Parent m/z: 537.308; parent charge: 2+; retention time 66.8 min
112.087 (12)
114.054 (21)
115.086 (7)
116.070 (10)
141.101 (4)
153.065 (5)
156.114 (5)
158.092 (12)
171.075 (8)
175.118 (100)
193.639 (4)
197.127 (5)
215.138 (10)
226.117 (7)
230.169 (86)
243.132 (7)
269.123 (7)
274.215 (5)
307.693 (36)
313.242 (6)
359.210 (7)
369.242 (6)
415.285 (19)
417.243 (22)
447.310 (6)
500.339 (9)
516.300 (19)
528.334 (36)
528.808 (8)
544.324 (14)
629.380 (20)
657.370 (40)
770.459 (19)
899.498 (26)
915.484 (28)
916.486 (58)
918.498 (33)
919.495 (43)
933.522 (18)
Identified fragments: 175.12 = y1 +R, 417.24 = y3 +LE, 114.05 = b1 +[Acetyl]-A, 171.08 = b2 +G, 528.33 = b3 +K[TMT6plex], 657.37 = b4 +E, 770.46 = b5 +L, 899.50 = b6 +E, 158.09 = y1-NH3, 153.07 = b2-H2O, 500.34 = a3, 629.38 = a4, 544.32 = int GK[TMT6plex]E, 112.09 = imm. R-NH3, 230.17 = intact tag
Best hit: [Acetyl]-AGK[TMT6plex]ELER
Confidence in the match: firm
Modifications: acetylation on the N-terminus and a TMT 6/10/11-plex tag on K3
Monoisotopic mass: 1072.6080 Da
Backbone bonds with an ion: 6 of 6
Measured neutral mass: 1072.601 Da
Residues the ladder does not order: none

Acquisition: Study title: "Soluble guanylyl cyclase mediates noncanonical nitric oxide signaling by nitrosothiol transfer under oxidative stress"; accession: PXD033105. Species listed for the study: Mus musculus and Rattus norvegicus. Protein cleavage by trypsin. MS/MS acquired on Q Exactive HF.